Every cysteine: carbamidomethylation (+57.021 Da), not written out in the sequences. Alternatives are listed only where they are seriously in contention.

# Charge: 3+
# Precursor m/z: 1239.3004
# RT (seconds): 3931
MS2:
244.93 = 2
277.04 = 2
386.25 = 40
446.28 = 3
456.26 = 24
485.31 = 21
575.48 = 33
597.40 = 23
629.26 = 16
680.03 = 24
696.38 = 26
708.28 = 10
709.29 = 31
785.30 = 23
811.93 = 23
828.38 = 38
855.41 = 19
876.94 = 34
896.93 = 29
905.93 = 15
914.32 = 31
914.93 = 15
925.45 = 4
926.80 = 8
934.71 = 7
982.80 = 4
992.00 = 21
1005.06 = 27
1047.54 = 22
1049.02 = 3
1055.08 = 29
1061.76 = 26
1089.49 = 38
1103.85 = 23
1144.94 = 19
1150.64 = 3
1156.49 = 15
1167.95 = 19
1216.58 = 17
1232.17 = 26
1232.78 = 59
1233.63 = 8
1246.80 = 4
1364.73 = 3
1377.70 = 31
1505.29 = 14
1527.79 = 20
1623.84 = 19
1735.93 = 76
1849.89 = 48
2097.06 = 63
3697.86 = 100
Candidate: AGEEASYGLYDVNGALVTGILPSTSPLIVTDFFGNK (tentative, 60%); alternatively another sequence or form (tentative, 40%)
Fragment ions: b7 = 708.28, y15++ = 811.93, y7 = 828.38, b11 = 1156.49, parent-NH3+++ = 1233.63, y16 = 1735.93, b19-H2O = 1849.89

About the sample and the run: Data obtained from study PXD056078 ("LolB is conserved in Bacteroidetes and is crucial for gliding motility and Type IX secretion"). The sample analysed here came from Flavobacterium johnsoniae. Digested with trypsin. MS instrument: timsTOF Pro.